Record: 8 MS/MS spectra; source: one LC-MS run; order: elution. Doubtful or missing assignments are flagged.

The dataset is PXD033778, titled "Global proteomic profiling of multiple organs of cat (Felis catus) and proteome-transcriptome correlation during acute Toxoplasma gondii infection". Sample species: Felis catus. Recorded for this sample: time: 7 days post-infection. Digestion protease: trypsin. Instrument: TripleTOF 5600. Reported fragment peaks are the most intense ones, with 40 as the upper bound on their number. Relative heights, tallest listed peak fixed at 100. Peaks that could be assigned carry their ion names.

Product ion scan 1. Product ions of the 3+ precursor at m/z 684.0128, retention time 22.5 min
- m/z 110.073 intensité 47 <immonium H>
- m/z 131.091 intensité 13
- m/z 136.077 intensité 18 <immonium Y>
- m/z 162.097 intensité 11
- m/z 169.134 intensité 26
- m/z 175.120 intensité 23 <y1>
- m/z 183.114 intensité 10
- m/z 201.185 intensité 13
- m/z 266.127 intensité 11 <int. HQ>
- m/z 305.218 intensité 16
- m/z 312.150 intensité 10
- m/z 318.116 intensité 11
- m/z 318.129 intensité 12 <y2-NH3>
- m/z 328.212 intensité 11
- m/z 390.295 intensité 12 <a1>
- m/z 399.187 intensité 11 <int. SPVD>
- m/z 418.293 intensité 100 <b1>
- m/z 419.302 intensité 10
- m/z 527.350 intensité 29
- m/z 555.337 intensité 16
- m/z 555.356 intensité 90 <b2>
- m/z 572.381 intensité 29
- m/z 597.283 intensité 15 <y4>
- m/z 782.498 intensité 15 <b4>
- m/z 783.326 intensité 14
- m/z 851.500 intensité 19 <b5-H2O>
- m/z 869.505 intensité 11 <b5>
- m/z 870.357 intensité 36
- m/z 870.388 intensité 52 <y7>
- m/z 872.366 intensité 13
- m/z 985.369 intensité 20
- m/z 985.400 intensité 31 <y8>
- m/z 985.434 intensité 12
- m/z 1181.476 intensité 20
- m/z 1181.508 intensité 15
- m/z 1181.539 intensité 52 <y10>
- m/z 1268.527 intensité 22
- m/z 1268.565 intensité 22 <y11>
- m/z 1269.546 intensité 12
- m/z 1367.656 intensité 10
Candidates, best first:
#1 [iTRAQ8plex]-LHQVSPVDSGEYVC[Carbamidomethyl]R	confident, 99%
Mods: an iTRAQ 8-plex tag on the N-terminus and carbamidomethylation on C14
Formula: C81[13C]7H140N25[15N]O28S
Calculated mass: 2049.0256 Da
Matched intensity: 59%
Bonds covered: 8 of 14
Observed mass: 2049.017 Da

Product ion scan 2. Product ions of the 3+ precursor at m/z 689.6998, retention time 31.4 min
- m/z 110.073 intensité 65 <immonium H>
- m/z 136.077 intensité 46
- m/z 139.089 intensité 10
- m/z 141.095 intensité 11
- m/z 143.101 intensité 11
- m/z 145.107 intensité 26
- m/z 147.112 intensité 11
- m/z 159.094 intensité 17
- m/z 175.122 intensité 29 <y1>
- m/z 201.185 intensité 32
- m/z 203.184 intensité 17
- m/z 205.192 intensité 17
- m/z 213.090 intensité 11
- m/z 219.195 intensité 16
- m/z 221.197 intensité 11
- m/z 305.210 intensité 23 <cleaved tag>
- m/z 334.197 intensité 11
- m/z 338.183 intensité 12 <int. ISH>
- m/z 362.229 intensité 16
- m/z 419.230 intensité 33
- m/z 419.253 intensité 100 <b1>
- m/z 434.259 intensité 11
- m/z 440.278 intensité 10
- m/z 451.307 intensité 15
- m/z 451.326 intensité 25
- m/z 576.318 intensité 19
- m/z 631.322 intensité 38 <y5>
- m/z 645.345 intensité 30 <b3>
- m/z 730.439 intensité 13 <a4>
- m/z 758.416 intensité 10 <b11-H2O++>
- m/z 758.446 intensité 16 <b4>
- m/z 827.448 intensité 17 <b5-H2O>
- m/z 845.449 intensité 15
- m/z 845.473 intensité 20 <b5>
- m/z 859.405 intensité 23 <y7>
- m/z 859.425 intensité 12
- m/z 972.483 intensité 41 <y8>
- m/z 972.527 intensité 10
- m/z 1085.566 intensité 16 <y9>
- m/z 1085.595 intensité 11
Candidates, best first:
#1 [iTRAQ8plex]-NPEISHLLNNPDIMR	confident, 99%
Mods: an iTRAQ 8-plex tag on the N-terminus
Formula: C82[13C]7H147N26[15N]O27S
Calculated mass: 2066.0886 Da
Matched intensity: 52%
Bonds covered: 9 of 14
Observed mass: 2066.078 Da

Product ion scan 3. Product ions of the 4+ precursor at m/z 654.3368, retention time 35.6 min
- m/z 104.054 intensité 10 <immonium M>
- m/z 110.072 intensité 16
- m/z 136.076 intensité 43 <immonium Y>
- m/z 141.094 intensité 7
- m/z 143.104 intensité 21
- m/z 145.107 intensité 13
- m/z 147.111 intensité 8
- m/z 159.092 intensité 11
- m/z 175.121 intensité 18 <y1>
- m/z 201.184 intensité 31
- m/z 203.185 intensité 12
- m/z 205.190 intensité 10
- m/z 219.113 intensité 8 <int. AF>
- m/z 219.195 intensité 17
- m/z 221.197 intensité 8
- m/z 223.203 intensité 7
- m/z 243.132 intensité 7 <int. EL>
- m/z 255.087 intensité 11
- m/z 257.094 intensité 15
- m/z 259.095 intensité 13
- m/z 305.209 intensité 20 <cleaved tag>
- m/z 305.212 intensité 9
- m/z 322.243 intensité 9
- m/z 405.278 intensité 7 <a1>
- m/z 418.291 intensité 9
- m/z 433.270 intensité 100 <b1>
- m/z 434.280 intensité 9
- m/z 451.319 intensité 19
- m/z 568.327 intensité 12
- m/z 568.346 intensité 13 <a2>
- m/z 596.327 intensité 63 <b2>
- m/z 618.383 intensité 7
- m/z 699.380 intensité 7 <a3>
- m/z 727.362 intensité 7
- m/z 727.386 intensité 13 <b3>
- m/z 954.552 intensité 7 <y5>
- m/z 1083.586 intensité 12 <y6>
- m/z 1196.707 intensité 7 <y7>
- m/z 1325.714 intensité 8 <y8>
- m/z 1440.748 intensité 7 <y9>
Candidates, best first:
#1 [iTRAQ8plex]-QYMEGFNDELEAFK[iTRAQ8plex]ER	fairly confident, 90%
Mods: an iTRAQ 8-plex tag on the N-terminus and an iTRAQ 8-plex tag on K14
Formula: C102[13C]14H176N28[15N]2O36S
Calculated mass: 2613.2995 Da
Matched intensity: 56%
Bonds covered: 9 of 15
Observed mass: 2613.318 Da

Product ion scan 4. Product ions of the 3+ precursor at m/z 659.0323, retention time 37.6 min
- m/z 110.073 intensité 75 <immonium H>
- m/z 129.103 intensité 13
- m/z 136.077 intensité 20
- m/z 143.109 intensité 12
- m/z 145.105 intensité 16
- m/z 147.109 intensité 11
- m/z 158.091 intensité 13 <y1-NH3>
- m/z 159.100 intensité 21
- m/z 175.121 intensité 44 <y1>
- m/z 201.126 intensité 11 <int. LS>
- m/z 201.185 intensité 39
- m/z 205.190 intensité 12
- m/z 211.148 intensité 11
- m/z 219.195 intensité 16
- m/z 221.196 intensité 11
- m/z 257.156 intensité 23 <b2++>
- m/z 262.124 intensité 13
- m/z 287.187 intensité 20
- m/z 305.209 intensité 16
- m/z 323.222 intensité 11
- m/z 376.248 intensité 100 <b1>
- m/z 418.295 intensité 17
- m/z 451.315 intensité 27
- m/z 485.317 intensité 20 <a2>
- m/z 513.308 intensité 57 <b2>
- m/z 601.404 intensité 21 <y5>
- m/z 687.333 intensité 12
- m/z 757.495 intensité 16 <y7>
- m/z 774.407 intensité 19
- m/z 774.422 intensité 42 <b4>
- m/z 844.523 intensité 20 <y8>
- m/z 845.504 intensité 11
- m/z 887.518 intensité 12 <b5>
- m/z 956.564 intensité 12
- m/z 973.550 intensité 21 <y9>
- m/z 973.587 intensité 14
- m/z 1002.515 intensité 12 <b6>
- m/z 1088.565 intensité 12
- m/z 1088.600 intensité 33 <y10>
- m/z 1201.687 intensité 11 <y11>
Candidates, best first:
#1 [iTRAQ8plex]-AHFNLDESGVLSLIR	confident, 99%
Mods: an iTRAQ 8-plex tag on the N-terminus
Formula: C81[13C]7H143N24[15N]O26
Calculated mass: 1974.0841 Da
Matched intensity: 59%
Bonds covered: 9 of 14
Observed mass: 1974.075 Da

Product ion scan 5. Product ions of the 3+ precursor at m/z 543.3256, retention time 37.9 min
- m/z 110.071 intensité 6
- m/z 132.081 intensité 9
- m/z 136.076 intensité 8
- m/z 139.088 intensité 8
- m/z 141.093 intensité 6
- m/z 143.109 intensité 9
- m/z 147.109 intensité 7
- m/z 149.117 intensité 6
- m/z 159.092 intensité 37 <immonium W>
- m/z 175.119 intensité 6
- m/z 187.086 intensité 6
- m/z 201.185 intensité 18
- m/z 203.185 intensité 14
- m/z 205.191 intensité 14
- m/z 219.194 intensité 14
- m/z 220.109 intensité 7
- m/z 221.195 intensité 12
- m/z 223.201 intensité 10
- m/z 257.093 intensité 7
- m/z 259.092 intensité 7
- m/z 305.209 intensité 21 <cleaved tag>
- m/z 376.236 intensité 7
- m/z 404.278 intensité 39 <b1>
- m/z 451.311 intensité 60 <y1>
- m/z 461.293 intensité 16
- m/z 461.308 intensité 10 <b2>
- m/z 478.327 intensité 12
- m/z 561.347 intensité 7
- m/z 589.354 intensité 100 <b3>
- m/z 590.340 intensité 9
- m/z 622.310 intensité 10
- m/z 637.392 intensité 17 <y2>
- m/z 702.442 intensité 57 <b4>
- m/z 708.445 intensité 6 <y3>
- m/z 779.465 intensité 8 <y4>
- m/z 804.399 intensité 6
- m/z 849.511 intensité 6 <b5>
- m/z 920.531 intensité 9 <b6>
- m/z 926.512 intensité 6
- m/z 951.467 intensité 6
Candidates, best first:
#1 [iTRAQ8plex]-VGQLFAAWK[iTRAQ8plex]	tentative, 50%
#2 [iTRAQ8plex]-VGQIFAAWK[iTRAQ8plex]	tentative, 50%
These differ only by I and L, which have the same mass.
Observed mass: 1626.955 Da

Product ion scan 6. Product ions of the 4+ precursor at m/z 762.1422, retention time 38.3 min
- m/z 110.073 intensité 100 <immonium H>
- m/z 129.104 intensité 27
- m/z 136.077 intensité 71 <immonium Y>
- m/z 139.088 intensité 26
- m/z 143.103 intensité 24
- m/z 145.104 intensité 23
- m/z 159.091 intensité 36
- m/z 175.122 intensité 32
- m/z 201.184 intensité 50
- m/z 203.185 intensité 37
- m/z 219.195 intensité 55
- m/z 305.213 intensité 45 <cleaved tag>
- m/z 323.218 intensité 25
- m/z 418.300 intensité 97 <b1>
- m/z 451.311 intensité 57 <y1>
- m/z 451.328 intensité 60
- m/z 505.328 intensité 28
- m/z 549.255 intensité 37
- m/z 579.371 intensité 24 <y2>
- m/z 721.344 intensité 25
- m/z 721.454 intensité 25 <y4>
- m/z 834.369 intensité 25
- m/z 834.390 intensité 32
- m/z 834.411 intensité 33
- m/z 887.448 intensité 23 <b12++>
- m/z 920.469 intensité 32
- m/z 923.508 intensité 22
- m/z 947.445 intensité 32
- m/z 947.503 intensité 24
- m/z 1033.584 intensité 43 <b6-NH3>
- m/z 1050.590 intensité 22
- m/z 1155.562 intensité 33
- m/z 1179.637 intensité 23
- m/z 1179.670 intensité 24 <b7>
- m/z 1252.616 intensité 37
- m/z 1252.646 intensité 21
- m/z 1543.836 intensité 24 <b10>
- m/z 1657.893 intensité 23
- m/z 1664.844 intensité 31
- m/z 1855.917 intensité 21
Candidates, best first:
#1 [iTRAQ8plex]-ILQEYVEHQVDDTMM[Oxidation]ATAAQK[iTRAQ8plex]	tentative, 60%
#2 [iTRAQ8plex]-ILQEYVEHQVDDTM[Oxidation]MATAAQK[iTRAQ8plex]	doubtful, 30%
The peaks do not settle the modification site.
Observed mass: 3044.540 Da

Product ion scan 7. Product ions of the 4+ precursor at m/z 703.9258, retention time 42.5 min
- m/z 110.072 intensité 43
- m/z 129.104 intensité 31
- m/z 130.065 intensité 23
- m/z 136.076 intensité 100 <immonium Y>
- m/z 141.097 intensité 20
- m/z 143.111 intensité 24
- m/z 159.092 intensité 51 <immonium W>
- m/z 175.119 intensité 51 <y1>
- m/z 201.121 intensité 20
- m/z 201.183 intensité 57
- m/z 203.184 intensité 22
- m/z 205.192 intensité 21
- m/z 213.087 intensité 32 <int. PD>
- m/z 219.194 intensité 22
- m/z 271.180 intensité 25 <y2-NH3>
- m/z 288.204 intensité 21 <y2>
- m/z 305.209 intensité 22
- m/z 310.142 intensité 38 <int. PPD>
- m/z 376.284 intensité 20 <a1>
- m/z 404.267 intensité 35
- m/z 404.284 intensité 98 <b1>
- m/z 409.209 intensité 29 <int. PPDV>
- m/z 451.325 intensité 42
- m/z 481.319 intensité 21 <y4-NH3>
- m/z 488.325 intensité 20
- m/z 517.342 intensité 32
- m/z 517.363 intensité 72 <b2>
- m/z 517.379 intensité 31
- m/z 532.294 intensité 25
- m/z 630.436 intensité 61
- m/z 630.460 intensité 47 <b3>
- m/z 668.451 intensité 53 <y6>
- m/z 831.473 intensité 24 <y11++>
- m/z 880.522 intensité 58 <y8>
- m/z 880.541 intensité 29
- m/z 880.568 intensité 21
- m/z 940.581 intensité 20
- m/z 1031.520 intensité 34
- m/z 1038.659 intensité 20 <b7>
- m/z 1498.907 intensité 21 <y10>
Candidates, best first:
#1 [iTRAQ8plex]-VLLPPDVLYWK[iTRAQ8plex]PDVAPILR	confident, 99%
Mods: an iTRAQ 8-plex tag on the N-terminus and an iTRAQ 8-plex tag on K11
Formula: C122[13C]14H218N30[15N]2O31
Calculated mass: 2811.6876 Da
Matched intensity: 54%
Bonds covered: 10 of 18
Observed mass: 2811.674 Da

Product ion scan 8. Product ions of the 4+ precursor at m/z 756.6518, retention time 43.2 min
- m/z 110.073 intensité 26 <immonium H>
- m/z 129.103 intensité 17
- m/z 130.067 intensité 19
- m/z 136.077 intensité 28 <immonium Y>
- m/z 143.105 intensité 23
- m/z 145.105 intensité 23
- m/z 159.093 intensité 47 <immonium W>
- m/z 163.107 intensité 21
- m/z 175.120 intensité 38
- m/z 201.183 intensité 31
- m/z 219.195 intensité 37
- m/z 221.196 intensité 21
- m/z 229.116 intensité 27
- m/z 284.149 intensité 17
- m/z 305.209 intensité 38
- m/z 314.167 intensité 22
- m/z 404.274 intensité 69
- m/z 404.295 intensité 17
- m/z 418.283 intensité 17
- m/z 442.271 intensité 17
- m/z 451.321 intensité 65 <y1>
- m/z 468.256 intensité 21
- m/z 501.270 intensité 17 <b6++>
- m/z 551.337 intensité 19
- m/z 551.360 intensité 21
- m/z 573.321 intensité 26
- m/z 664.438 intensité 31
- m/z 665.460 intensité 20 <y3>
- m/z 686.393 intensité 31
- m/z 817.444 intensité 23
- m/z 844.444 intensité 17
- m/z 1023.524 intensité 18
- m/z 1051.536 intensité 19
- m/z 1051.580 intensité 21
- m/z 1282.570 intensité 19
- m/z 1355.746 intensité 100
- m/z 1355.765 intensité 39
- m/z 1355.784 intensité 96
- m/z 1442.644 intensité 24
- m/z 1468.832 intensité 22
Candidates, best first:
#1 [iTRAQ8plex]-EYGPIHILWSASEEDLVDTLK[iTRAQ8plex]	tentative, 60%
#2 anything else	tentative, 40%
Observed mass: 3022.578 Da